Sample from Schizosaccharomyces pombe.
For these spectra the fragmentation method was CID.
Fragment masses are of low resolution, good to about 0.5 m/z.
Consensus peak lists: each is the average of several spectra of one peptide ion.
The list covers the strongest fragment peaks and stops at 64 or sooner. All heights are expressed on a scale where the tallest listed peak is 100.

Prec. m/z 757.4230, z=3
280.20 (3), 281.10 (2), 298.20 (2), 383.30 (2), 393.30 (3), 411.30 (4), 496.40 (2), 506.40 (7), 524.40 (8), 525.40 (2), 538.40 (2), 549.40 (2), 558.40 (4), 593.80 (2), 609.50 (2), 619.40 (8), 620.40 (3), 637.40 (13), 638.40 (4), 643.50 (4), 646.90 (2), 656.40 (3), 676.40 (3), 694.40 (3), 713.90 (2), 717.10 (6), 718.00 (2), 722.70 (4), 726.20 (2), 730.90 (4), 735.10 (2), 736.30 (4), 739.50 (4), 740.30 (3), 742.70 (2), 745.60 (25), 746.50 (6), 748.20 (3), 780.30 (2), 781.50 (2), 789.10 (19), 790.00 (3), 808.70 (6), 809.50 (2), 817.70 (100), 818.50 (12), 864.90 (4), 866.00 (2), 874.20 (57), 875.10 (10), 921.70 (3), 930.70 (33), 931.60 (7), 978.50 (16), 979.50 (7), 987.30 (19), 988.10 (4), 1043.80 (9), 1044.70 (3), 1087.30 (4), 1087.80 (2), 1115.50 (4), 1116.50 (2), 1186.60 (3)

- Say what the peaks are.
  817.70 [y(15)++], 874.20 [y(16)++], 930.70 [y(17)++], 745.60 [y(13)++], 789.10 [y(14)++], 987.30 [y(18)++], 978.50 [y(8)], 637.40 [b(6)], 1043.80 [y(19)++], 619.40 [b(6)-H2O], 524.40 [b(5)], 506.40 [b(5)-H2O], 979.50 [y(8) 13C], 717.10 [y(12)++], 1115.50 [y(9)], 643.50 [y(11)++], 638.40 [b(6) 13C], 1087.30 [y(20)++], 411.30 [b(4)], 280.20 [b(3)-H2O], 676.40 [b(7)-H2O], 694.40 [b(7)], 393.30 [b(4)-H2O], 1186.60 [y(10)], 620.40 [b(6)-H2O 13C], 1116.50 [y(9) 13C], 298.20 [b(3)], 538.40 [y(4)], 593.80 [y(10)++], 781.50 [b(8)], 525.40 [b(5) 13C]

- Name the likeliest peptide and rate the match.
  1. PSILLLGSGFVAHPTLEYLSR - 99%

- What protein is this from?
  Saccharopine dehydrogenase [NADP(+), L-glutamate-forming] (lys9, O59711), residues 2 to 22.

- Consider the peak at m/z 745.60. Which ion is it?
  The peak at m/z 745.60 is assigned to y(13)++, which represents the last 13 residues (GFVAHPTLEYLSR), charge 2+.

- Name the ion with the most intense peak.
  Identity of m/z 817.70: y(15)++ - the last 15 residues (GSGFVAHPTLEYLSR), charge 2+.

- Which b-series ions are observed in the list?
  b3, b4, b5, b6, b7 and b8.